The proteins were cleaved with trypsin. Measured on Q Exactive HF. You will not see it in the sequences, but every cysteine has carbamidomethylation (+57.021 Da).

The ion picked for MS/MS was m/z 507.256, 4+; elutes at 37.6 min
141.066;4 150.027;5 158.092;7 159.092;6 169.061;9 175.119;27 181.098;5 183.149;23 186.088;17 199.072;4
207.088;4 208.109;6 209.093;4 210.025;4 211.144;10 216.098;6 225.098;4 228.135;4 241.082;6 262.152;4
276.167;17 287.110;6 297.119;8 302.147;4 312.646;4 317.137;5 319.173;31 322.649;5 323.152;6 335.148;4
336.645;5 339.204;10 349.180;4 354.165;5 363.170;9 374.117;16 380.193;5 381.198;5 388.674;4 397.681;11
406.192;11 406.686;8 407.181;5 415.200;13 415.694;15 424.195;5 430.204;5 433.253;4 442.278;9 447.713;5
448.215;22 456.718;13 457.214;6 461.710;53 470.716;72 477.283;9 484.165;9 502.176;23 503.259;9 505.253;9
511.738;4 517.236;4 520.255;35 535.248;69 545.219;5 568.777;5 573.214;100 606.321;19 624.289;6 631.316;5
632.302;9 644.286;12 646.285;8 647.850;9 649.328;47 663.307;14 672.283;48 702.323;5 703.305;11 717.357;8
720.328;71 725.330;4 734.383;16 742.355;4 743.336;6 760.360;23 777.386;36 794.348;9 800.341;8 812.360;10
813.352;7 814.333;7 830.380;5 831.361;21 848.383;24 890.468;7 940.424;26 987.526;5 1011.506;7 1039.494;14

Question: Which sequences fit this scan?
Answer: SRHENTSQVPLQESR(+0.98)TR (fairly confident, 90%)

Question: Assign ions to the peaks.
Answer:
y1 +R	175.12
y2 +T	276.17
y3 +R(+0.98)	433.25
y5 +ES	649.33
y6 +Q	777.39
y7 +L	890.47
y8 +P	987.53
b3 +SRH	381.20
b5 +EN	624.29
b5++	312.65
b6 +T	725.33
b6++	363.17
b7 +S	812.36
b7++	406.69
b8 +Q	940.42
b8++	470.72
b9 +V	1039.49
b9++	520.26
b10++ +P	568.78
y1-NH3	158.09
y4-NH3	503.26
y5-H2O	631.32
y5-NH3	632.30
y6-NH3	760.36
y6-H2O++	380.19
b6-H2O++	354.17
b7-H2O	794.35
b7-H2O++	397.68
b8-H2O++	461.71
b9-NH3++	511.74
PLQ internal	339.20